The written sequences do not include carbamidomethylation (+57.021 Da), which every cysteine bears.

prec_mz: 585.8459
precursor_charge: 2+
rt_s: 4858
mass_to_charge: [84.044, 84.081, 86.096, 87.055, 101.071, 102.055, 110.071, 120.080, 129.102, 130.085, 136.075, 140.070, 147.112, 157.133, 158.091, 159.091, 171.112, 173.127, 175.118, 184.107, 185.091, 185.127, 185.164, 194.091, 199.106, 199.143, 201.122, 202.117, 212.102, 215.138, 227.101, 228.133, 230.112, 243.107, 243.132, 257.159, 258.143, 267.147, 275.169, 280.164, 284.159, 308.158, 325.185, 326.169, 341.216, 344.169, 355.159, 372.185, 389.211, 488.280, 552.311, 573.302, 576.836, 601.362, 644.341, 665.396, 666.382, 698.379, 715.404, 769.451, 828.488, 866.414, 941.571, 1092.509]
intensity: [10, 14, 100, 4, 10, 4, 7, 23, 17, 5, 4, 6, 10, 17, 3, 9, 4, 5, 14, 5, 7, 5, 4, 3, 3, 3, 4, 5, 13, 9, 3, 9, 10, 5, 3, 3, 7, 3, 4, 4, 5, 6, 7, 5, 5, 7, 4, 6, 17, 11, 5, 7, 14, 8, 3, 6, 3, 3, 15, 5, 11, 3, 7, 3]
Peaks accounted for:
147.112: y1
275.169: y2
389.211: y3
488.280: y4
601.362: y5
715.404: y6
828.488: y7
941.571: y8
230.112: b2
129.102: y1-H2O
130.085: y1-NH3
257.159: y2-H2O
258.143: y2-NH3
372.185: y3-NH3
698.379: y6-NH3
212.102: b2-H2O
325.185: b3-H2O
326.169: b3-NH3
552.311: b5-H2O
665.396: b6-H2O
666.382: b6-NH3
101.071: a1
202.117: a2
576.836: precursor-H2O²⁺
215.138: internal TI
228.133: internal LN
243.107: internal NQ
341.216: internal ILN
84.044: imm(Q-NH3)
84.081: imm(K-NH3)
86.096: imm(L/I)
87.055: imm(N)
Best match: QTILNLVNQK (prob. 99%)
Modifications: none
Monoisotopic mass: 1169.6768 Da
Cleavages seen: 8 of 9
From protein: SAC1 like phosphatidylinositide phosphatase a (SACM1L, A0A671VH13)
Measured neutral mass: 1169.677 Da
Order not fixed by the main ion series: Q1-T2

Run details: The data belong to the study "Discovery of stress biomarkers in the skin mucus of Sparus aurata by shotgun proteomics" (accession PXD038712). Material from Sparus aurata was analysed. The peptides result from digestion with trypsin. Data were collected on Q Exactive.